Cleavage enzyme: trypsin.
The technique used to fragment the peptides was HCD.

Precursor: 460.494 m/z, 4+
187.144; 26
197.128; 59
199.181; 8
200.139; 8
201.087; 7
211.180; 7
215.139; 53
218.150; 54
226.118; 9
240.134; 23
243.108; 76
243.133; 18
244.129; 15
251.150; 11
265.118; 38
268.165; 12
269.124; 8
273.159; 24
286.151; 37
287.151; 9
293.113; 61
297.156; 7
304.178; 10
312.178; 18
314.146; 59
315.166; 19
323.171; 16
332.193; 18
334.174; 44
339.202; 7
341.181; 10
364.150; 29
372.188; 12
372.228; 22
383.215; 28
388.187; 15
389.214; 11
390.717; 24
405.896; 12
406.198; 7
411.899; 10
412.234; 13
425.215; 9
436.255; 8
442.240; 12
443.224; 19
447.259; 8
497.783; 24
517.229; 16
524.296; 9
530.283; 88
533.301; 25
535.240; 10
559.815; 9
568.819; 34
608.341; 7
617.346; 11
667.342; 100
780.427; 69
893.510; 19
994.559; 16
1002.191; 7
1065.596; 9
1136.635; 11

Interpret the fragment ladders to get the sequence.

Precursor m/z 460.494 at 4+ works out to 1837.947 Da neutral mass.

The y series is read from the C-terminus and starts from water plus a proton (19.018):
y2 312.178: +293.160 = a mass that would fit H + R
y3 383.215: +71.037 = A
y4 530.283: +147.068 = F
y5 667.342: +137.059 = H
y6 780.427: +113.085 = L/I
y7 893.510: +113.083 = L/I
y8 994.559: +101.049 = T
y9 1065.596: +71.037 = A
y10 1136.635: +71.039 = A
Last y -> MH+ (whole peptide): 702.32 = an unread stretch

Series: b; read from: N-terminus; start: a proton (1.007):
b2 243.133: +242.126 = a mass that would fit E + L/I, or K + N
b3 406.198: +163.065 = Y
b4 535.240: +129.042 = E

Across the two ladders, b 535.240 to the complement of y 1136.635: 168.09 = a mass that would fit A + P

The steps fix <242.126>YE<168.09>AATLLHFA<293.160>, where a mass stands for residues that they leave open. L is written for L/I.

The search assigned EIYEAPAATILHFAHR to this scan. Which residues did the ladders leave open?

- EI: calculated 242.127, observed 242.126
- AP: calculated 168.090, observed 168.09
- HR: calculated 293.160, observed 293.160
Peptide mass: 1837.948 Da (calculated).

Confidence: secure, 99%
Peak assignments:
312.178 y2
383.215 y3
530.283 y4
667.342 y5
334.174 y5^2+
780.427 y6
390.717 y6^2+
893.510 y7
447.259 y7^2+
994.559 y8
497.783 y8^2+
332.193 y8^3+
1065.596 y9
533.301 y9^2+
1136.635 y10
568.819 y10^2+
617.346 y11^2+
411.899 y11^3+
243.133 b2
406.198 b3
535.240 b4
524.296 y9-H2O^2+
559.815 y10-H2O^2+
608.341 y11-H2O^2+
388.187 b3-H2O
517.229 b4-H2O
215.139 a2
201.087 int(EA)
226.118 int(AAT-H2O)
240.134 int(APA)
244.129 int(AAT)
251.150 int(LH)
265.118 int(YE-CO)
293.113 int(YE)
341.181 int(PAAT)
364.150 int(YEA)
412.234 y11^3+ isotope